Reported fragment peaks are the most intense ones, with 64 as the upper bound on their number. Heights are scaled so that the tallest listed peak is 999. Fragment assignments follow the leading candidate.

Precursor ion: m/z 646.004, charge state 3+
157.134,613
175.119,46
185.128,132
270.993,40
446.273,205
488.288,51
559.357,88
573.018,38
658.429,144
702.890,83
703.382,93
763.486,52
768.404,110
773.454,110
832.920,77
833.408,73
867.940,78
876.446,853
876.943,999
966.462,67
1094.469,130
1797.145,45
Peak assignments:
  175.119 y1
  446.273 y4
  559.357 y5
  658.429 y6
  773.454 y7
  702.890 y12++
  768.404 y13++
  832.920 y14++
  876.446 y15++
  185.128 b2
  833.408 b7-H2O
  157.134 a2
  876.943 y15++ isotope
Sequence: AISEMYRNPTDVIGLTR, probability 0.99
Elemental formula: C83H138N24O27S | Matched intensity: 86% | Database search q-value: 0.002 | Taxon: Ramazzottius varieornatus | Observed mass: 1934.990 Da

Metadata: Species listed for the study: Ramazzottius varieornatus and Hypsibius exemplaris. Conditions of this sample: material: storage cells; treatment: starved 48 h. Peptides were generated by digestion with trypsin. Instrument: Orbitrap Exploris 480 (fragmentation by HCD).